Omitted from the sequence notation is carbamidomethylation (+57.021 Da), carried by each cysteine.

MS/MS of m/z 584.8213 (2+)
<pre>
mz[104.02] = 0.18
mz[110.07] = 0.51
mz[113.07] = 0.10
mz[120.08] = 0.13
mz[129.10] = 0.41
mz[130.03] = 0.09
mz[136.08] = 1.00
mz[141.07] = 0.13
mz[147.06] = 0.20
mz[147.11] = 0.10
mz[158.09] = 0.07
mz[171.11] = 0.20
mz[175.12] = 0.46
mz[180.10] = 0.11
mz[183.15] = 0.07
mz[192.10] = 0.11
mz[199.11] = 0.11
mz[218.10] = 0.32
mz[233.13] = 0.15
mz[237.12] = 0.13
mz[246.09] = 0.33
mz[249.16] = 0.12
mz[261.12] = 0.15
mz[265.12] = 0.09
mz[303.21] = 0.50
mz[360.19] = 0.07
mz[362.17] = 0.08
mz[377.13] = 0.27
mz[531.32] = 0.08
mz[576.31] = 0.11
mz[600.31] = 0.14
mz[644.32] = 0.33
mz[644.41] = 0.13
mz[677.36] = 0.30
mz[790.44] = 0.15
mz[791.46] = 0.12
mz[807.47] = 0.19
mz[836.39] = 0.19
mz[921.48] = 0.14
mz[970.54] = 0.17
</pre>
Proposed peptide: TPYYLIDKR
Match confidence: 0.99
Modifications: none | Chemical formula: C55H85N13O15 | Calculated mass: 1167.6288 Da | Mass error: -0.7 ppm | Bonds covered: 6 of 8 | From protein: Carboxynorspermidine/carboxyspermidine decarboxylase (nspC, A0ABR4RBK0) | Location: 4-12 | Species: Bordetella bronchiseptica | Precursor neutral mass: 1167.628 Da | Stretches of unproven order: T1-P2, I6-D7
Matched peaks: y1 (175.12); y2 (303.21); y4 (531.32); y5 (644.41); y6 (807.47); y7 (970.54); b2 (199.11); b3 (362.17); y1-NH3 (158.09); y6-NH3 (790.44); a2 (171.11); precursor-NH3^2+ (576.31); imm(Y) (136.08)

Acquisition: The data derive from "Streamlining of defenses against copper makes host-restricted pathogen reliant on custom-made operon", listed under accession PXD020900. The origin of the sample is Bordetella bronchiseptica. Peptides were generated by digestion with trypsin. For these measurements the instrument was Q Exactive.